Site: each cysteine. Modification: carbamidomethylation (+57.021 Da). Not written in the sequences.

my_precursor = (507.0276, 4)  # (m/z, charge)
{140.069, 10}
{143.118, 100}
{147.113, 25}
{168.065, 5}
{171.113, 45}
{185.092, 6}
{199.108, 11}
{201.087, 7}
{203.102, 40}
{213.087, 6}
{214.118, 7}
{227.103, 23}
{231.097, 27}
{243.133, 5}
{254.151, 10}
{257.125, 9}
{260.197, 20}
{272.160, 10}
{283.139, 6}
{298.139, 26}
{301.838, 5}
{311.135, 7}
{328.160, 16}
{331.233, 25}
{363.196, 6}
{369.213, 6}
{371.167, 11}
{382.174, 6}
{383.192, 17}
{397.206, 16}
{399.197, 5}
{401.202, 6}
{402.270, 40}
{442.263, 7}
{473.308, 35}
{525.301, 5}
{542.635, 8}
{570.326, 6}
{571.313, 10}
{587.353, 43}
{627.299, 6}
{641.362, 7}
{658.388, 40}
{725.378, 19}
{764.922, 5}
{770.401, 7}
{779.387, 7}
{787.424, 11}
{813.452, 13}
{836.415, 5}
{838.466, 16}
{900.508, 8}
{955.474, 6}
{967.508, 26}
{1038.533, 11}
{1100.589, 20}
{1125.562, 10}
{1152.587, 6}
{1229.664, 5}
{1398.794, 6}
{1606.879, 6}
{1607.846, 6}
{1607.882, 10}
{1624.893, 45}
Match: AVTEPEAVKAELEANAAAIK
Conf.: 99%
Mods: none
Formula: C88H149N23O31
Calculated mass: 2024.0790 Da
Precursor error: +1.1 ppm
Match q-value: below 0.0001
Protein match: 5-methyltetrahydropteroyltriglutamate--homocysteine S-methyltransferase (SMACR_05345, A0A8S8ZWH3)
Order taken from the database: A1-V2, P5-E6, A7-K9, A10-E11
Assignments:
147.113  y1
260.197  y2
331.233  y3
402.270  y4
473.308  y5
587.353  y6
658.388  y7
787.424  y8
900.508  y9
1100.589  y11
1398.794  y14
1624.893  y16
171.113  b2
272.160  b3
401.202  b4
627.299  b6
570.326  y6-NH3
641.362  y7-NH3
770.401  y8-NH3
1606.879  y16-H2O
1607.846  y16-NH3
254.151  b3-H2O
383.192  b4-H2O
779.387  b8-H2O
143.118  a2
199.108  internal-EP-CO
201.087  internal-EA
203.102  internal-TE-CO
213.087  internal-TE-H2O
214.118  internal-AAA
227.103  internal-EP
231.097  internal-TE
243.133  internal-EL
257.125  internal-ANA
298.139  internal-PEA
328.160  internal-ANAA
397.206  internal-PEAV
442.263  internal-KAEL
525.301  internal-PEAVK
1607.882  y16-H2O isotope

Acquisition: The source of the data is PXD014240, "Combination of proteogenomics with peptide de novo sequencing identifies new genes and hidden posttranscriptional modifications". Source species: Sordaria macrospora. Peptides were generated by digestion with trypsin.